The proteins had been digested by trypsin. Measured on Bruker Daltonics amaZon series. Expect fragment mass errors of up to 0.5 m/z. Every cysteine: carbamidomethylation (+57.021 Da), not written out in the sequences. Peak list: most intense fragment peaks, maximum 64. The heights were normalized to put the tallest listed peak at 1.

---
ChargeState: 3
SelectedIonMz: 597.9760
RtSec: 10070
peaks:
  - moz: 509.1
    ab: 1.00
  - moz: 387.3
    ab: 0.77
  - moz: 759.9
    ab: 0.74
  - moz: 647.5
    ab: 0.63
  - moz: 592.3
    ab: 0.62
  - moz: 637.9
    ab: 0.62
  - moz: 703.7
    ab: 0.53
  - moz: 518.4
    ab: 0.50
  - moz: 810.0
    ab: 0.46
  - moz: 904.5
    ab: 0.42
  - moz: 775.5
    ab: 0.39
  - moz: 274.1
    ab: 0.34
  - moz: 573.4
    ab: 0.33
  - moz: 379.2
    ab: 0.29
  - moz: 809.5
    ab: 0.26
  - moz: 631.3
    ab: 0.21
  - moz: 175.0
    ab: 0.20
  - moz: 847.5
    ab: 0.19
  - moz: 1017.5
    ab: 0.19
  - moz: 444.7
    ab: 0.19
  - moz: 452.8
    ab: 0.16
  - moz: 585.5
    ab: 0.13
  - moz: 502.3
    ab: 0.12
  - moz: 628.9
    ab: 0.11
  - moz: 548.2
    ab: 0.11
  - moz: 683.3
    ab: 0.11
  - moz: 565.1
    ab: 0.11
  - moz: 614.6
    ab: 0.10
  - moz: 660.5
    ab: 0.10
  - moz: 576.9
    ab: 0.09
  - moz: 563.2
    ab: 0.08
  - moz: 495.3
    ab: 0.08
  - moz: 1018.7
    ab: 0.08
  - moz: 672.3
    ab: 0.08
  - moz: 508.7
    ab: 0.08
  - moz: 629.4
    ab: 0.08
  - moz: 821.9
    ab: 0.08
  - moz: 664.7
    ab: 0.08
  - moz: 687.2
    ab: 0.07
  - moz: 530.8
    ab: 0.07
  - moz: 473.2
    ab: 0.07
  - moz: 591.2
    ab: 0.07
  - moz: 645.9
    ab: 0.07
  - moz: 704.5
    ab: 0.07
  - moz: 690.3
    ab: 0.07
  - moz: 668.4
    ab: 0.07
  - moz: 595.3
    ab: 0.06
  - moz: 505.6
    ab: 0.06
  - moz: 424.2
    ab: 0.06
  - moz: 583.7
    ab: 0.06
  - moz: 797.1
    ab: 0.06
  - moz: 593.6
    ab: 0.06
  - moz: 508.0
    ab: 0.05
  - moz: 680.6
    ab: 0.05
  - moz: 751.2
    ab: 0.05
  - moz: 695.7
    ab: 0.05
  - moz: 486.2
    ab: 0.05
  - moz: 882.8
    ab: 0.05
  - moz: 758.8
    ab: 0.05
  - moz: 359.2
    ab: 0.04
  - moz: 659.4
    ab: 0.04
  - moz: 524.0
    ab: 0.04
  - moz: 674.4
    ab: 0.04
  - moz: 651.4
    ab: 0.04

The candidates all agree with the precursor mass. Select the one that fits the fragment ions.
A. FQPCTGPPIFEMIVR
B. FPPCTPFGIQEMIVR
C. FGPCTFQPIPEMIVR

Final answer: B, FPPCTPFGIQEMIVR. Per candidate, the matched b and y ions number 6 for A, 14 for B and 6 for C.

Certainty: firm
Peaks accounted for:
175.0,y1
274.1,y2
387.3,y3
424.2,b7²⁺
452.8,b8²⁺
502.3,b4
509.1,b9²⁺
518.4,y4
573.4,b10²⁺
585.5,b5-H2O
592.3,prec-H2O³⁺
595.3,y10²⁺
628.9,b11-H2O²⁺
637.9,b11²⁺
645.9,y11²⁺
647.5,y5
672.3,a6
703.7,b12²⁺
759.9,b13²⁺
775.5,y6
809.5,b14²⁺
847.5,b7
904.5,b8
1017.5,b9
1018.7,b9+i